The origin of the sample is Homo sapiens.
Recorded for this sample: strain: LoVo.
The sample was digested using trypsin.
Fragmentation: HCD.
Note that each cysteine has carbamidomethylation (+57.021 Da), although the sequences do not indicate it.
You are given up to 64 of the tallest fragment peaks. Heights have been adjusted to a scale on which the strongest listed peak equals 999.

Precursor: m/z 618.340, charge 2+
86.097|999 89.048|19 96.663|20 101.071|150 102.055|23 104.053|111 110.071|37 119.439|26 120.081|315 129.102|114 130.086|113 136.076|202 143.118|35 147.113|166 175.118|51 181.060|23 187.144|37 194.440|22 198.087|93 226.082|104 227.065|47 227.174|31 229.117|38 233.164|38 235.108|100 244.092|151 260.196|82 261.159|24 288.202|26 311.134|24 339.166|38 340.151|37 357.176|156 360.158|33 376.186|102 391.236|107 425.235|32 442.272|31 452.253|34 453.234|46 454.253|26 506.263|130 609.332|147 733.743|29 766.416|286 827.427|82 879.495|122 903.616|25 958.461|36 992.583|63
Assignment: QDLLFLDMLK (prob. 99%)
Matched intensity: 82%; Bond coverage: 7 of 9; Residues the ladder does not order: Q1-D2, F5-L6
Peak assignments:
86.097|999 [L/I immonium] 89.048|19 [none] 96.663|20 [none] 101.071|150 [a1] 102.055|23 [none] 104.053|111 [M immonium] 110.071|37 [none] 119.439|26 [none] 120.081|315 [F immonium] 129.102|114 [y1-H2O] 130.086|113 [y1-NH3] 136.076|202 [none] 143.118|35 [none] 147.113|166 [y1] 175.118|51 [none] 181.060|23 [none] 187.144|37 [none] 194.440|22 [none] 198.087|93 [none] 226.082|104 [b2-H2O] 227.065|47 [b2-NH3] 227.174|31 [int(LL)] 229.117|38 [int(DL)] 233.164|38 [int(LF-CO)] 235.108|100 [none] 244.092|151 [b2] 260.196|82 [y2] 261.159|24 [int(LF)] 288.202|26 [none] 311.134|24 [none] 339.166|38 [b3-H2O] 340.151|37 [b3-NH3] 357.176|156 [b3] 360.158|33 [int(LDM)] 376.186|102 [int(FLD)] 391.236|107 [y3] 425.235|32 [none] 442.272|31 [none] 452.253|34 [b4-H2O] 453.234|46 [b4-NH3] 454.253|26 [none] 506.263|130 [y4] 609.332|147 [prec-H2O++] 733.743|29 [none] 766.416|286 [y6] 827.427|82 [b7-H2O] 879.495|122 [y7] 903.616|25 [none] 958.461|36 [b8-H2O] 992.583|63 [y8]